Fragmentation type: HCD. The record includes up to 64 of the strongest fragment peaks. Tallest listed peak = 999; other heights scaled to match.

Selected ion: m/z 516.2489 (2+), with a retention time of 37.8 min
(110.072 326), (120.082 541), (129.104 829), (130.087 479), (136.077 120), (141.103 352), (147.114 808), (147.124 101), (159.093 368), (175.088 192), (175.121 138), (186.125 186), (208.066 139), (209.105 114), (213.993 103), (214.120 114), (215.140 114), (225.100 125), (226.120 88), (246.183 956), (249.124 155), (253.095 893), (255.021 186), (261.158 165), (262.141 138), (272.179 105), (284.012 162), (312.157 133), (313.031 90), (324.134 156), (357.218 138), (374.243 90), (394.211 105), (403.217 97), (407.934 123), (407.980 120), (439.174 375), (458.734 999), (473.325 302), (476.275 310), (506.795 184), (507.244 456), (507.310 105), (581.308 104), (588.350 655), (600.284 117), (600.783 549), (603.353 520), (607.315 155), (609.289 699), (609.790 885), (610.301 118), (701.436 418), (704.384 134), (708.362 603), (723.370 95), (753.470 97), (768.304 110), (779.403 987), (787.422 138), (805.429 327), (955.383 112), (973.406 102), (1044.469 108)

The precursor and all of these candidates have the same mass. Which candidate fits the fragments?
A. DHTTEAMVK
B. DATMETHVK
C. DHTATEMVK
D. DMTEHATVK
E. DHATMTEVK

It's E: DHATMTEVK. A count of matched b and y ions gives 5 for A, 3 for B, 6 for C, 3 for D and 9 for E.

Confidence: near certain
What each peak is: 147.11 y1, 246.18 y2, 476.28 y4, 607.32 y5, 708.36 y6, 779.40 y7, 458.73 y8 2+, 253.10 b2, 324.13 b3, 129.10 y1-H2O, 130.09 y1-NH3, 357.22 y3-H2O, 768.30 b7-H2O, 225.10 a2, 507.24 precursor-H2O 2+, 110.07 immonium H